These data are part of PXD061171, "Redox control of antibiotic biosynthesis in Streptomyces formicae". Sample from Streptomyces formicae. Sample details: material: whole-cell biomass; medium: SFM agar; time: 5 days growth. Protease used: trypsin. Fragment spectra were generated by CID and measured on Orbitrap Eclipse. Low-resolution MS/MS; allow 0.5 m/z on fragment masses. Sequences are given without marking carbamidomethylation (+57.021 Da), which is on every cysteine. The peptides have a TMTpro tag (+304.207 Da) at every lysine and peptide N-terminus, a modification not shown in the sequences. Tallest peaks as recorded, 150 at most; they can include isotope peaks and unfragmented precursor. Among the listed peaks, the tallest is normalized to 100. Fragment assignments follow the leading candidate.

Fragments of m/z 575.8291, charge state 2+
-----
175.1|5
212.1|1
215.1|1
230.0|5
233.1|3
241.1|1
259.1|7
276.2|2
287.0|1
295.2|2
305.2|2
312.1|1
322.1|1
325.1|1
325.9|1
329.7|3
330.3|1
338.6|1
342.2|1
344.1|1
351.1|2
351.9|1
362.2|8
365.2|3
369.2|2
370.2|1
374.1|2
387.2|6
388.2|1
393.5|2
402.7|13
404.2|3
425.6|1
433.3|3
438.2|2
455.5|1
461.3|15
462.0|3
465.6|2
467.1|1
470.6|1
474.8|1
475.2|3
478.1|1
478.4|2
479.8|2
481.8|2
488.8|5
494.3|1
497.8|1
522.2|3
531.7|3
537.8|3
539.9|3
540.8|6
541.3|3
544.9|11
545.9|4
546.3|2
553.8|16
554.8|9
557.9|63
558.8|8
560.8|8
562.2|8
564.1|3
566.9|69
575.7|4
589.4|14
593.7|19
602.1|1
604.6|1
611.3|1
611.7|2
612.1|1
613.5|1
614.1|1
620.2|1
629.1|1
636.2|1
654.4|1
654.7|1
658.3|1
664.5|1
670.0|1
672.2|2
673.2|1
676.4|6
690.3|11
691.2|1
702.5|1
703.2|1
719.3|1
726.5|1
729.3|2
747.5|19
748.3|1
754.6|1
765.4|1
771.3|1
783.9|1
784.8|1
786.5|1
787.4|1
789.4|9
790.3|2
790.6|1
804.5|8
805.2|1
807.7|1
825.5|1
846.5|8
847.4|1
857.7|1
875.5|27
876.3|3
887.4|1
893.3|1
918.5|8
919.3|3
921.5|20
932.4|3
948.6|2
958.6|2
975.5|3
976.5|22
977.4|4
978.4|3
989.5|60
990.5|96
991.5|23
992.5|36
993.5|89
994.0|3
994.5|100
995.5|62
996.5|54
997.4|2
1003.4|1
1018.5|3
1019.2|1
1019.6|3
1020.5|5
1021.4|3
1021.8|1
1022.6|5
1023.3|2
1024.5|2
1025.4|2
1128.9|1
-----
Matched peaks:
175.1 → y1
259.1 → y2-NH3
276.2 → y2
362.2 → b1
387.2 → y4-NH3
388.2 → y4-NH3 M+1
404.2 → y4
433.3 → a2
461.3 → b2
475.2 → y5
562.2 → y6
566.9 → p-H2O(2+)
589.4 → b3
676.4 → b4
690.3 → y7
691.2 → y7 M+1
729.3 → b5-H2O
747.5 → b5
748.3 → b5 M+1
789.4 → y8
790.3 → y8 M+1
804.5 → b6
875.5 → b7
876.3 → b7 M+1
948.6 → a8
976.5 → b8
977.4 → b8 M+1
Peptide matches:
#1 GVQSAGATR [firm, 99%]
Precursor mass error: +0.8 ppm
Bond coverage: 8 of 8
Observed mass: 1149.644 Da
Stretches of unproven order: none